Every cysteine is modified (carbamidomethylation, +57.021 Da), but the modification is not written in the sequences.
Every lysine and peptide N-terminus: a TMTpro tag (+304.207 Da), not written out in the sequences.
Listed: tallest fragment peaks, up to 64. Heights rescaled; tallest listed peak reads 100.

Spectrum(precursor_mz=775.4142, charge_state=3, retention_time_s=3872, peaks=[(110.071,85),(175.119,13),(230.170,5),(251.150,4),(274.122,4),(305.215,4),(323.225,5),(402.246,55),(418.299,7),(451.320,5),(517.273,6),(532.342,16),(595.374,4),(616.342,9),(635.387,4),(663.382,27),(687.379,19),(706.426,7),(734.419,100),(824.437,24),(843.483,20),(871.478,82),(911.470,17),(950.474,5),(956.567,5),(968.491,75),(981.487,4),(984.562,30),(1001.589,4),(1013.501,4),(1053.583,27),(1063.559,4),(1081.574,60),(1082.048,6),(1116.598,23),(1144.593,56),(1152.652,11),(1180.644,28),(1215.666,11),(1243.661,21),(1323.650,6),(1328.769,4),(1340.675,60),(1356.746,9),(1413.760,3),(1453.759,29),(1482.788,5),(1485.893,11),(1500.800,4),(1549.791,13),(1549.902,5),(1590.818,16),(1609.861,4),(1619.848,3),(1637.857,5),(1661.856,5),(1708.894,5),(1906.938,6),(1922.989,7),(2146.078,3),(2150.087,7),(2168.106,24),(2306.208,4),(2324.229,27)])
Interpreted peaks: 734.42 b4 | 110.07 Imm-H | 871.48 b5 | 968.49 y10 | 1081.57 y11 | 1340.68 y13 | 1144.59 b7 | 402.25 y4 | 984.56 b6 | 1453.76 y14 | 1180.64 y12 | 2324.23 parent | 663.38 b3 | 824.44 y8 | 1116.60 a7 | 1243.66 b8 | 843.48 a5 | 687.38 y7 | 911.47 y9 | 1590.82 y15 | 532.34 b2 | 175.12 y1 | 1215.67 a8 | 616.34 y6 | 1356.75 b9 | 1922.99 b15 | 706.43 a4 | 418.30 b1 | 517.27 y5 | 1906.94 y18 | 1323.65 y13-NH3 | 1661.86 y16 | 950.47 y10-H2O | 1482.79 b11-H2O | 1708.89 b13 | 1637.86 b12 | 956.57 a6 | 635.39 a3 | 1609.86 a12 | 1063.56 y11-H2O | 251.15 HL internal | 1500.80 b11 | 305.22 whole tag | 274.12 LC internal | 1413.76 b10 | 1619.85 b12-H2O
Proposed sequence: INMAHLCVIGSHAVN[Deamidated]GVAR (99%)
PTMs: deamidation on N15; Precursor error: -0.3 ppm; Backbone bonds with an ion: 16 of 18; Protein: Glycogen phosphorylase, brain form (Pygb, P53534); Neutral mass: 2323.221 Da; Residues whose order the peaks leave open: G16-A18

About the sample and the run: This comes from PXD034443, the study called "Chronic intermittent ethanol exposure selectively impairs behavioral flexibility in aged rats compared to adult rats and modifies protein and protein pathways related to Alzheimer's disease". Sample origin: Rattus norvegicus. Sample details: material: hippocampus; time: young adult (8 weeks old at start); tmt mix: ethanol gavage and water gavage rats; fraction: 12. Digested with trypsin. Acquired on Q Exactive HF.